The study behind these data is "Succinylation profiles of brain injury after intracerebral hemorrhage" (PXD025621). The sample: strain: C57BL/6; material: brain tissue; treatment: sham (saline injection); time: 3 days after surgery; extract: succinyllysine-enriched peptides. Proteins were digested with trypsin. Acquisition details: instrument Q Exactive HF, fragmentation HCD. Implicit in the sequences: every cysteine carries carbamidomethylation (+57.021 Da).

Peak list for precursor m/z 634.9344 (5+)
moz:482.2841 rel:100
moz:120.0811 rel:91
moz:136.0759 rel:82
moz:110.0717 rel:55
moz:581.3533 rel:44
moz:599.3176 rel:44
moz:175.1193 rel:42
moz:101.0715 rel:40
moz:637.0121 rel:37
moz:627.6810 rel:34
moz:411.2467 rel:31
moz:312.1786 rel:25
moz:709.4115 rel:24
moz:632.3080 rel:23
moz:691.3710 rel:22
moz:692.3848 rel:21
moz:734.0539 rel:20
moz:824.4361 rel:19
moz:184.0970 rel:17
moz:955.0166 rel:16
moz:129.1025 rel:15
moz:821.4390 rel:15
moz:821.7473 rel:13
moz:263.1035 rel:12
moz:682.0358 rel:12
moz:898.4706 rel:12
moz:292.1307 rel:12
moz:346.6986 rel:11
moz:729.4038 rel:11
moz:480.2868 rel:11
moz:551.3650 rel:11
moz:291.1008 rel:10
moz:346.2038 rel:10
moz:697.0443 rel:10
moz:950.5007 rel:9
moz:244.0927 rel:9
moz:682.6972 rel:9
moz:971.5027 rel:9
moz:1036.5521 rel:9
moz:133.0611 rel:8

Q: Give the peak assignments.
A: 175.1193 y1+ +R, 312.1786 y2+ +H, 411.2467 y3+ +V, 482.2841 y4+ +A, 581.3533 y5+ +V, 709.4115 y6+ +Q, 824.4361 y7+ +D, 971.5027 y8+ +F, 551.3650 b5+, 729.4038 b13++, 898.4706 b17++, 599.3176 b17+++, 955.0166 b18++ +L, 637.0121 b18+++, 1036.5521 b19++ +Y, 691.3710 b19+++, 734.0539 b20+++ +Q, 692.3848 y6-NH3+, 346.6986 y6-NH3++, 244.0927 internal DQ, 263.1035 internal FD, 292.1307 internal YQ, 101.0715 Imm-Q, 110.0717 Imm-H, 120.0811 Imm-F, 136.0759 Imm-Y

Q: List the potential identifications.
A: RPLLAVATHVHFDHSGGLYQFDQVAVHR
Reliability: very high, 99%

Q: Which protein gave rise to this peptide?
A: Acyl-coenzyme A thioesterase MBLAC2 (Mblac2, Q8BL86), residues 75 to 102.